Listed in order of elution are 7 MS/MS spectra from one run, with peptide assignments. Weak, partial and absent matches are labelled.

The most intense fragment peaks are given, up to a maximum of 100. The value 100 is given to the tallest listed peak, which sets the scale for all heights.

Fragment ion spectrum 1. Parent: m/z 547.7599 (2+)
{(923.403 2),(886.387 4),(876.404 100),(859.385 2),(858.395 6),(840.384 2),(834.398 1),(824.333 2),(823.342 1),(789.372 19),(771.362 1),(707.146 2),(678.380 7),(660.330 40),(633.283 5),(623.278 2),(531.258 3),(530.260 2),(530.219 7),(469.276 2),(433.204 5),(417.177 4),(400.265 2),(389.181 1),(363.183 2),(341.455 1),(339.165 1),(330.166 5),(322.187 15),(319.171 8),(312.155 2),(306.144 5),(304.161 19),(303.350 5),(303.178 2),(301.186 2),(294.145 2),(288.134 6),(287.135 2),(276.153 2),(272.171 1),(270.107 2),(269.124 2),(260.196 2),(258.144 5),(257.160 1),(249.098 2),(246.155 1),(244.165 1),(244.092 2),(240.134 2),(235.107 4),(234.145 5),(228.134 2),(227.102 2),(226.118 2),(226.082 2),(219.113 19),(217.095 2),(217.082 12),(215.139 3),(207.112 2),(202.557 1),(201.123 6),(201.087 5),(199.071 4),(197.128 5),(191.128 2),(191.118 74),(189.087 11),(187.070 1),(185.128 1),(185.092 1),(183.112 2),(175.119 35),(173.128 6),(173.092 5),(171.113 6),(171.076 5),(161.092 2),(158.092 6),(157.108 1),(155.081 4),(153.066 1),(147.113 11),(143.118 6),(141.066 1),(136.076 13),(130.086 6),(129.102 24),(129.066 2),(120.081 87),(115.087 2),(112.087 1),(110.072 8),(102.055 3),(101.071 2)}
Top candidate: AFSEINEER
Assignment confidence: 95%
Mass error: +1.1 ppm | Share of listed intensity explained: 68% | Bond coverage: 6 of 8 | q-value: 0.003 | Measured neutral mass: 1093.505 Da
Explained peaks: imm. E = 102.06; imm. R-NH3 = 112.09; imm. F = 120.08; y1-H2O = 157.11; y1-NH3 = 158.09; y1 = 175.12; internal SE-CO = 189.09; a2 = 191.12; internal SE-H2O = 199.07; internal FS-CO = 207.11; internal SE = 217.08; internal FS-H2O = 217.10; b2 = 219.11; internal NE-H2O = 226.08; internal IN = 228.13; internal FS = 235.11; internal NE = 244.09; y2-NH3 = 287.14; b3-H2O = 288.13; y2 = 304.16; b3 = 306.14; internal SEI-H2O = 312.16; internal SEI = 330.17; b4-H2O = 417.18; y3 = 433.20; y4-NH3 = 530.22; b5-H2O = 530.26; y5 = 660.33; y6-H2O = 771.36; y6 = 789.37; y7-H2O = 858.40; y7-NH3 = 859.39; y7 = 876.40

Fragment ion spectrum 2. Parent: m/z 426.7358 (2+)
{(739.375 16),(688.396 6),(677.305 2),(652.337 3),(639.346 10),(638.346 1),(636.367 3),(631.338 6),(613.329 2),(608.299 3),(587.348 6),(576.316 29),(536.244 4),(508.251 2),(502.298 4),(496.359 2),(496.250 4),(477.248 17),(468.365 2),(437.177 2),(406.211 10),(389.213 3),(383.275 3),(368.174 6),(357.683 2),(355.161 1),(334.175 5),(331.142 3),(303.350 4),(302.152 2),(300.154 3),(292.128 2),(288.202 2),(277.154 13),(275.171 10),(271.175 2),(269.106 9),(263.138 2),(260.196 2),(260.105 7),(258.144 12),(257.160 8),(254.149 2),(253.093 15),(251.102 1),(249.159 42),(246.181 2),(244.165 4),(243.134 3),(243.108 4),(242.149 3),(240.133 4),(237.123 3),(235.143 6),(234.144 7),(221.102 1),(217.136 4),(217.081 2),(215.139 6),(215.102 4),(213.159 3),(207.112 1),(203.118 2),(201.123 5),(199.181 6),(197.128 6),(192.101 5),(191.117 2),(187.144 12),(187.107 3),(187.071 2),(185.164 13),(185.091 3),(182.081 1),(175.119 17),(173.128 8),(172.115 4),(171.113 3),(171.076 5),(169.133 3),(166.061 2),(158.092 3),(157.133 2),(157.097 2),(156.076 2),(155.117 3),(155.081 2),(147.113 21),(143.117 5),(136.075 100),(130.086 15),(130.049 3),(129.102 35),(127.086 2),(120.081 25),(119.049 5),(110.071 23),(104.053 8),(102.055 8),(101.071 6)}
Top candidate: LYGIMAGK
Assignment confidence: 80%
Measured neutral mass: 851.457 Da
Explained peaks: imm. M = 104.05; y1-H2O = 129.10; y1-NH3 = 130.09; imm. Y = 136.08; internal GI-CO = 143.12; y1 = 147.11; internal GI = 171.11; y2-NH3 = 187.11; a2 = 249.16; y3-H2O = 257.16; y3-NH3 = 258.14; internal MAG = 260.11; y3 = 275.17; b2 = 277.15; internal GIM = 302.15; b3 = 334.18; y4 = 406.21; y6 = 576.32; y7 = 739.38

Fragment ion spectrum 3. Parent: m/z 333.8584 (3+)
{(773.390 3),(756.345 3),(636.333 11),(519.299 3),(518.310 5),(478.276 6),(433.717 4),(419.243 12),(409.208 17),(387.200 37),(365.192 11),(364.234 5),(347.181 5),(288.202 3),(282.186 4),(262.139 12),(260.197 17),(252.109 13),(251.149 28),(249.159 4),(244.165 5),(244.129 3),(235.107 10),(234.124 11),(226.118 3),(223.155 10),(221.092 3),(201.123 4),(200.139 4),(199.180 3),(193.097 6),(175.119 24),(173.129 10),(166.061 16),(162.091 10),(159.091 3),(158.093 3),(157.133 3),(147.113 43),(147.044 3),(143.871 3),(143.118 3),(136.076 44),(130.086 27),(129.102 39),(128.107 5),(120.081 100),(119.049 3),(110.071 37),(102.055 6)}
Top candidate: LIHNIFDK
Assignment confidence: 95%
Mass error: -1.5 ppm | Share of listed intensity explained: 62% | Bond coverage: 6 of 7 | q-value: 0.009 | Measured neutral mass: 998.553 Da
Explained peaks: imm. H = 110.07; imm. F = 120.08; y1-H2O = 129.10; y1-NH3 = 130.09; y1 = 147.11; a2 = 199.18; internal IH-CO = 223.16; y2-H2O = 244.13; internal IH = 251.15; internal HN = 252.11; y2 = 262.14; b3 = 364.23; internal IHN = 365.19; y6^2+ = 387.20; y3 = 409.21; b4 = 478.28; y5 = 636.33; y6 = 773.39

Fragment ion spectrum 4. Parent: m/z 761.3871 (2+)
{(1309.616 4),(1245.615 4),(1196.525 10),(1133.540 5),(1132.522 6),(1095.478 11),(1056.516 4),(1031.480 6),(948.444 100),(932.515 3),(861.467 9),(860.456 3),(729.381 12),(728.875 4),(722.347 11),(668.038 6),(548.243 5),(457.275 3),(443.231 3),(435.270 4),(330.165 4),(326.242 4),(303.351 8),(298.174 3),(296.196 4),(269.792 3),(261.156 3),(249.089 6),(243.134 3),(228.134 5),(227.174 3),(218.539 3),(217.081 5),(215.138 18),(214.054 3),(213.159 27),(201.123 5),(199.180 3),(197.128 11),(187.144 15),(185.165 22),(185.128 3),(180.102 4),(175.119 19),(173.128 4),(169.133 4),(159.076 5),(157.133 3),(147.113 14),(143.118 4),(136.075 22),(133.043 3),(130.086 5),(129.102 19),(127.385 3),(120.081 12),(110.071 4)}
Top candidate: LVLTM(+15.99)PESMSIER
Assignment confidence: 85%
Mass error: +1.2 ppm | Share of listed intensity explained: 62% | Bond coverage: 6 of 12 | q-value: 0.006 | Measured neutral mass: 1520.760 Da
Explained peaks: internal SI-CO = 173.13; y1 = 175.12; a2 = 185.17; internal LT-CO = 187.14; internal LT-H2O = 197.13; internal SI = 201.12; b2 = 213.16; internal LT = 215.14; internal ES = 217.08; internal IE = 243.13; internal TM(+15.99) = 249.09; b3 = 326.24; internal SIE = 330.17; y9^2+ = 548.24; y6 = 722.35; prec-CH4SO^2+ = 729.38; y8 = 948.44; y9-CH4SO = 1031.48; y9 = 1095.48; y10-CH4SO = 1132.52; y10 = 1196.53; y11-CH4SO = 1245.62; y11 = 1309.62

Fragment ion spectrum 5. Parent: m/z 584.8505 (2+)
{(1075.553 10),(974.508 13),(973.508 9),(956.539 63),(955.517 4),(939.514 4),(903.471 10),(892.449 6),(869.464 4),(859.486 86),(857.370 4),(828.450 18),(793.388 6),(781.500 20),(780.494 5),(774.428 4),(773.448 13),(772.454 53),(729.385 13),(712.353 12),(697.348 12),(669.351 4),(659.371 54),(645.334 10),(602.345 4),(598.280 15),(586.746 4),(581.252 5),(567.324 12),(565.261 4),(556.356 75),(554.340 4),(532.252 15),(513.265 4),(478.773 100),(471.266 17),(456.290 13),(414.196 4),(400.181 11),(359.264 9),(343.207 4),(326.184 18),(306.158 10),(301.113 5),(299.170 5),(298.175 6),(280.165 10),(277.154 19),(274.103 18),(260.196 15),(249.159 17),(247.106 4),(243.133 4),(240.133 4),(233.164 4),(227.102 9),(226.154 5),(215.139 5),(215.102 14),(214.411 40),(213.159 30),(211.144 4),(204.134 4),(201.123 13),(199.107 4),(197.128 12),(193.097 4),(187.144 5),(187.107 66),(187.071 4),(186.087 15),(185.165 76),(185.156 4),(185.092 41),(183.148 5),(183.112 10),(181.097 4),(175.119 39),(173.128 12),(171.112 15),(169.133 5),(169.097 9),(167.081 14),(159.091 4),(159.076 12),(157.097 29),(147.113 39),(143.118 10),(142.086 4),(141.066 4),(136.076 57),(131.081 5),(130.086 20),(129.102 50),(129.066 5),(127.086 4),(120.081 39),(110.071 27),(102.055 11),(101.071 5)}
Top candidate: VLPSIGNEVLK
Assignment confidence: 99%
Mass error: +0.1 ppm | Share of listed intensity explained: 40% | Bond coverage: 8 of 10 | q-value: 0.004 | Measured neutral mass: 1167.686 Da
Explained peaks: imm. E = 102.06; y1-H2O = 129.10; y1-NH3 = 130.09; y1 = 147.11; a2 = 185.17; b2 = 213.16; y2 = 260.20; internal LPS-H2O = 280.17; internal LPS = 298.18; internal GNE = 301.11; y3 = 359.26; internal GNEV = 400.18; internal IGNE = 414.20; y9^2+ = 478.77; internal PSIGNE = 598.28; y5 = 602.35; y6 = 659.37; y7 = 772.45; y8 = 859.49; y9-NH3 = 939.51; y9 = 956.54
Likely also present: DVIGQYTAEKLPEMR [z=3] - y1 = 175.12; b2 = 215.10; y2 = 306.16; b5 = 513.27; y4 = 532.25; y5 = 645.33; y8 = 973.51

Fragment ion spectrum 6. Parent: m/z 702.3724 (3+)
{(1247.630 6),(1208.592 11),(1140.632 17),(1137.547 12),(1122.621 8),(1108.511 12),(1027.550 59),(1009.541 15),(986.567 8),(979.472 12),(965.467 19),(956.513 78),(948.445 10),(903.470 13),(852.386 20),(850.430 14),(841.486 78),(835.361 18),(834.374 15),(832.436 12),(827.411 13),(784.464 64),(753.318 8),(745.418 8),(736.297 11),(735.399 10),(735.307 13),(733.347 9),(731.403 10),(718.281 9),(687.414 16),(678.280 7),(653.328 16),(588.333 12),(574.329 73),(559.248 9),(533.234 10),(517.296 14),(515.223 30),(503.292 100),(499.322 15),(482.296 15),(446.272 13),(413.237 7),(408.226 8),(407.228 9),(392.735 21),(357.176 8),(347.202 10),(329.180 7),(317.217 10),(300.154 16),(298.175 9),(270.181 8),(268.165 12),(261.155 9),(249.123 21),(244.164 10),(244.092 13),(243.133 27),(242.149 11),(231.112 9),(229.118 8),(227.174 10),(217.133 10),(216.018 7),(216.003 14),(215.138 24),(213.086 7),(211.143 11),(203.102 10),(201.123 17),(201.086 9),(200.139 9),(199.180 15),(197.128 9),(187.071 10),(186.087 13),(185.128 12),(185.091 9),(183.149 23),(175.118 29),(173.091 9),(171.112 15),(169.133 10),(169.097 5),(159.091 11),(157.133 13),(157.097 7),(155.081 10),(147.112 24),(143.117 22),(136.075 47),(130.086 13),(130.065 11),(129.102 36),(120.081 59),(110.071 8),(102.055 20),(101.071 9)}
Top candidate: unassigned
Measured neutral mass: 2104.095 Da

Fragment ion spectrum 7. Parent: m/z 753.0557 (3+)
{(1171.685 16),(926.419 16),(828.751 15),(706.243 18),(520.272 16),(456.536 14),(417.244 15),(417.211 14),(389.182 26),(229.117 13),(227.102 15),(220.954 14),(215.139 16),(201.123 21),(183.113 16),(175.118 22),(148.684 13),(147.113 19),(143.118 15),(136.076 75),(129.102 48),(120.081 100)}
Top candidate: no peptide assigned
Measured neutral mass: 2256.145 Da

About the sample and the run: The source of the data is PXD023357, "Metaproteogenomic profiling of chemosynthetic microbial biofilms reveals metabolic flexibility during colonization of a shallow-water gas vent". Experimental condition: organism: microbial mat metagenome (Epsilon- and Gammaproteobacteria); material: filamentous microbial biofilm; setting: shallow-water marine gas vent, about 3 m depth; extract: total protein, Laemmli buffer and urea, in-gel trypsin digest; method: label-free nanoLC-MS/MS, C18, Q Exactive HF, data-dependent acquisition. Digestion: trypsin.